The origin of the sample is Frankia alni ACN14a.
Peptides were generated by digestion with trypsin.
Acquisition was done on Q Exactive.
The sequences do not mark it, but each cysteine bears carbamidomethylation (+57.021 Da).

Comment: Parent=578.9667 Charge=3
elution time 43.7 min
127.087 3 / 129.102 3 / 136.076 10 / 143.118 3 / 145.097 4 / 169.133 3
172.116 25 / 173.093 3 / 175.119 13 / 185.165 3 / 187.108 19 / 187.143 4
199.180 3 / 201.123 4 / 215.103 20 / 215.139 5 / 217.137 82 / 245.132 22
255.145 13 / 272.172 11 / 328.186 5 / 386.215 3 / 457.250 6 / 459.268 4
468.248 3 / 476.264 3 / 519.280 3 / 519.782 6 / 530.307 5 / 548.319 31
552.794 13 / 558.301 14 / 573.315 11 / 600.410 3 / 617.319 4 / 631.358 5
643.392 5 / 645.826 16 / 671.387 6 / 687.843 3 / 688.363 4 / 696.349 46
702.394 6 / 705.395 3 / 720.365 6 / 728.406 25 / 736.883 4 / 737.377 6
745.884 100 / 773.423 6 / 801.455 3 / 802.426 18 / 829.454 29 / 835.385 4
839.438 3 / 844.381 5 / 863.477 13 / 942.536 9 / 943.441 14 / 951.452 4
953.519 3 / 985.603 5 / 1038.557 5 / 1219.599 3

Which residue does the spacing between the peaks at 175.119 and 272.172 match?
Gap: 97.053 | Match: proline (P) | Residue mass: 97.053

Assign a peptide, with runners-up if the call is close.
MIVTGELRDGDYLPR (prob. 99%)

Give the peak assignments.
136.076: imm. Y | 175.119: y1 | 201.123: int(VT) | 217.137: a2 | 245.132: b2 | 255.145: y2-NH3 | 272.172: y2 | 530.307: y4-H2O | 548.319: y4 | 552.794: y9²⁺ | 617.319: y10²⁺ | 645.826: y11²⁺ | 687.843: y12-NH3²⁺ | 696.349: y12²⁺ | 720.365: y6 | 736.883: y13-H2O²⁺ | 737.377: y13-NH3²⁺ | 745.884: y13²⁺ | 802.426: y14²⁺
Probable second peptide in the scan: DVLTGLTANPR, 2+, precursor 578.82. Ions: 215.103: b2 | 328.186: b3 | 386.215: y3 | 457.250: y4 | 558.301: y5 | 671.387: y6 | 728.406: y7 | 829.454: y8 | 942.536: y9